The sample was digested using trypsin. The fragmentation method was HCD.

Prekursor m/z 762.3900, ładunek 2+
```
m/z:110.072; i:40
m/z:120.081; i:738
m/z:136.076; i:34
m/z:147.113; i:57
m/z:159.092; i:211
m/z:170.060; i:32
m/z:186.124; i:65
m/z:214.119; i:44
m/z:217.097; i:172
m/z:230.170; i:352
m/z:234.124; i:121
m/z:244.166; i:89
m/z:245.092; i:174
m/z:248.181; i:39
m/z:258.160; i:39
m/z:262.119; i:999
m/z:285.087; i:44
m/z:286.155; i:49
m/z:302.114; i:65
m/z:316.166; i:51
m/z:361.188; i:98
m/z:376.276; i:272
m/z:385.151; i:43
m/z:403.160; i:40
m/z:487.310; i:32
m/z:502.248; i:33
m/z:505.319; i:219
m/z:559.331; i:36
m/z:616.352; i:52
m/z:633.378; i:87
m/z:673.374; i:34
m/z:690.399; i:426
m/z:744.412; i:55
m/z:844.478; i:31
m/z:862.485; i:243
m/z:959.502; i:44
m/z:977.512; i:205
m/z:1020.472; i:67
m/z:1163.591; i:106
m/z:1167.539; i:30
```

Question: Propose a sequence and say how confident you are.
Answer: FNVWDTAGQEK(tmt)
Chance of being right: 0.99

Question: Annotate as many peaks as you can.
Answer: [(120.08, "immonium F"), (159.09, "immonium W"), (186.12, "internal-NV-CO"), (214.12, "internal-NV"), (230.17, "intact tag"), (234.12, "a2"), (245.09, "b2-NH3"), (258.16, "internal-VW-CO"), (262.12, "b2"), (286.16, "internal-VW"), (302.11, "internal-WD"), (361.19, "b3"), (376.28, "y1"), (385.15, "internal-WDT-H2O"), (403.16, "internal-WDT"), (487.31, "y2-H2O"), (505.32, "y2"), (616.35, "y3-NH3"), (633.38, "y3"), (673.37, "y4-NH3"), (690.40, "y4"), (744.41, "y5-NH3"), (844.48, "y6-H2O"), (862.49, "y6"), (959.50, "y7-H2O"), (977.51, "y7"), (1163.59, "y8")]

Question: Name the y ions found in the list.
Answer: y1, y2, y3, y4, y6, y7 and y8.

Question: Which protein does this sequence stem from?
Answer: GTP-binding nuclear protein Ran (Ran, Q9VZ23), residues 61 to 71.